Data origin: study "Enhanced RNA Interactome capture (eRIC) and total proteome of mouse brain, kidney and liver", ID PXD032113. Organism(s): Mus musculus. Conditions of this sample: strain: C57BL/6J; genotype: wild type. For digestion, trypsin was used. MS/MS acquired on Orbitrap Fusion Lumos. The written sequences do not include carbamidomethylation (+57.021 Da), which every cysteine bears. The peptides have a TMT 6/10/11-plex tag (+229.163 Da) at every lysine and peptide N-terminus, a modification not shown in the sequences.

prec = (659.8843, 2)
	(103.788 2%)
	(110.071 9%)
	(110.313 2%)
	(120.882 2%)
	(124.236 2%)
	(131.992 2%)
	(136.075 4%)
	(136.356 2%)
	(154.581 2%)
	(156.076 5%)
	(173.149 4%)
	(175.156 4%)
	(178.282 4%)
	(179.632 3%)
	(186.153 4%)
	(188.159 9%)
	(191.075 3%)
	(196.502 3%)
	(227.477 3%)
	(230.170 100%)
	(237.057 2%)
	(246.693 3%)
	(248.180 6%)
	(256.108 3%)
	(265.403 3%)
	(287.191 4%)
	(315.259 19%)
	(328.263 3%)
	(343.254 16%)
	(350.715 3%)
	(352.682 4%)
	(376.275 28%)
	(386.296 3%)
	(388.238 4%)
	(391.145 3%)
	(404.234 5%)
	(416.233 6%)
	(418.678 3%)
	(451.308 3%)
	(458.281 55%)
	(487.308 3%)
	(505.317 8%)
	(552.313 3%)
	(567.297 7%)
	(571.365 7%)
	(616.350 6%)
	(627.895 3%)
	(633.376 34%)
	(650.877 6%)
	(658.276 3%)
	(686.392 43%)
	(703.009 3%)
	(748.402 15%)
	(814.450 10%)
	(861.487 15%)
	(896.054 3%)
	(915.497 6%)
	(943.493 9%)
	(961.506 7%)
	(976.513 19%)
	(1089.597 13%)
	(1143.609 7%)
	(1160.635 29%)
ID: LDLDQEK, tentative; or DLLDQEK, doubtful
These differ by one swap of neighbours.
Measured neutral mass: 1317.754 Da
Fragment matches, assuming the first: 230.170 intact tag, 458.281 b2, 686.392 b4, 633.376 y3, 376.275 y1, 976.513 y6, 315.259 a1, 343.254 b1, 861.487 y5, 748.402 y4, 814.450 b5, 943.493 b6, 505.317 y2, 571.365 b3, 650.877 precursor-H2O^2, 616.350 y3-NH3, 915.497 a6, 487.308 y2-H2O